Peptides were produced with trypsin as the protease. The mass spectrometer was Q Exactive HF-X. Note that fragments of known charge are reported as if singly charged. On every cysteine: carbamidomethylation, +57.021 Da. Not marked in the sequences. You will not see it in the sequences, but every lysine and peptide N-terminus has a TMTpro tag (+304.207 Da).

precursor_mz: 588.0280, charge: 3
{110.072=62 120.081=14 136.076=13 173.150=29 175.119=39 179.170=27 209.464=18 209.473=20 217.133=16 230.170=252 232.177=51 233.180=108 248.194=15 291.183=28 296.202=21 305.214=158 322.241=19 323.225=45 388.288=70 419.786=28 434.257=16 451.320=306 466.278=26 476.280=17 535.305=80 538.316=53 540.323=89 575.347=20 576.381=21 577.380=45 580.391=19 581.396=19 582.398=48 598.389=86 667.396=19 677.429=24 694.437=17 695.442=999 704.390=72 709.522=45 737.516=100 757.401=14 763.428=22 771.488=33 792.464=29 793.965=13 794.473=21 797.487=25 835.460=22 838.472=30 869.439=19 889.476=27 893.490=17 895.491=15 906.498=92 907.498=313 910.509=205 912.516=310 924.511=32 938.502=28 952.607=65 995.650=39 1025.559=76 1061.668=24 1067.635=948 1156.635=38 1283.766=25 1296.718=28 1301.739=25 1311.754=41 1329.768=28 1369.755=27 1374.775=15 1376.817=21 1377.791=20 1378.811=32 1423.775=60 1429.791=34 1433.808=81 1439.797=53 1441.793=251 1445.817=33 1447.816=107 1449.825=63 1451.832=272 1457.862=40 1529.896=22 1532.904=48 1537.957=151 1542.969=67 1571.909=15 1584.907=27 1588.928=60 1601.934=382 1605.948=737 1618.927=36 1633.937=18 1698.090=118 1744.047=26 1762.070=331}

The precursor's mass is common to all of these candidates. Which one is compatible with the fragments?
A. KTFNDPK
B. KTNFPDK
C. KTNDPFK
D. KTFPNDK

C - KTNDPFK. Totals of matched b and y ions: 6 for A, 7 for B, 10 for C and 6 for D.

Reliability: confident, 99%
Annotated peaks:
120.081 imm. F
291.183 y2-NH3^2
305.214 whole tag
419.786 b2^2
451.320 y1
598.389 y2
677.429 y3-H2O
695.442 y3
709.522 a1
737.516 b1
792.464 y4-H2O
906.498 y5-H2O
924.511 y5
952.607 b3
1025.559 y6
1067.635 b4
1283.766 a6
1311.754 b6
1762.070 precursor